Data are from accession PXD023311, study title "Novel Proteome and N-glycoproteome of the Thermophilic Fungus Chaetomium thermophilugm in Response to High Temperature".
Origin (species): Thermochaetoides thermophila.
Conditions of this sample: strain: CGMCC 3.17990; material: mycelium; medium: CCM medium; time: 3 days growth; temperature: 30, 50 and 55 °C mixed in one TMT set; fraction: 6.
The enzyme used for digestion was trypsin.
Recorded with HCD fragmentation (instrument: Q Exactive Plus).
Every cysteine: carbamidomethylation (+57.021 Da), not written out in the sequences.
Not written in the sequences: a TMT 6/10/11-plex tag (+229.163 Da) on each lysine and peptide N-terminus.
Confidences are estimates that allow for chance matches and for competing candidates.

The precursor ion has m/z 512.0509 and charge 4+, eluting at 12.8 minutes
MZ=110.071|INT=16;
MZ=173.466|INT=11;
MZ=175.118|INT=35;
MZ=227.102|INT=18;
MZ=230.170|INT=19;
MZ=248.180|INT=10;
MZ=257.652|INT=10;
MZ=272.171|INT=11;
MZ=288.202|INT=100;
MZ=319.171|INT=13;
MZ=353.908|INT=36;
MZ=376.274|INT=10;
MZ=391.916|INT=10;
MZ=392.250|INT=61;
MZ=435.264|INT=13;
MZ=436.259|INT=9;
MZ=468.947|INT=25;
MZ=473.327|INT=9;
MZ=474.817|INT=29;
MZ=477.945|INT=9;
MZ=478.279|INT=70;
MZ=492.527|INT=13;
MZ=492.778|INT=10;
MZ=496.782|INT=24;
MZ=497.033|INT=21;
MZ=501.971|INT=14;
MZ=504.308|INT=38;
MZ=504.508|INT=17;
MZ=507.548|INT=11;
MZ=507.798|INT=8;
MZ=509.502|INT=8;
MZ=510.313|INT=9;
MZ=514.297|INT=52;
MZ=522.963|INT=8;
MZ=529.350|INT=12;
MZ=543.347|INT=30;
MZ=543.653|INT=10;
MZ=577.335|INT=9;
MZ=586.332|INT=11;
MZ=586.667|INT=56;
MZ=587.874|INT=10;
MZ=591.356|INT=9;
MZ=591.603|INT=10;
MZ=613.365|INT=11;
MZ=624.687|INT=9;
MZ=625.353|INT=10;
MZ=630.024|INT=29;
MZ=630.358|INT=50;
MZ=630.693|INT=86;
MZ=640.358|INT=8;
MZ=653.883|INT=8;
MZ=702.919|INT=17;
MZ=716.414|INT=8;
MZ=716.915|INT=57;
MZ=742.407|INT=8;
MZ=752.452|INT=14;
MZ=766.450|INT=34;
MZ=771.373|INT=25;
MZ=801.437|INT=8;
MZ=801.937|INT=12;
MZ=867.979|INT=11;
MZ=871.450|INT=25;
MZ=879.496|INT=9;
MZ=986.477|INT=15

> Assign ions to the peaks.
175.118 → y1 +R
288.202 → y2 +I
514.297 → y4 +PE
257.652 → y4^2
613.365 → y5 +V
742.407 → y6 +E
871.450 → y7 +E
986.477 → y8 +D
353.908 → b3^3 +KKD
587.874 → b4^2 +D
392.250 → b4^3
435.264 → b5^3 +E
716.915 → b6^2 +E
478.279 → b6^3
766.450 → b7^2 +V
543.653 → b8^3 +P
879.496 → b9^2 +E
586.667 → b9^3
507.548 → precursor-H2O^4
507.798 → precursor-NH3^4
227.102 → PE internal
230.170 → tag ion

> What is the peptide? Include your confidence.
KKDDEEVPEIR (99%)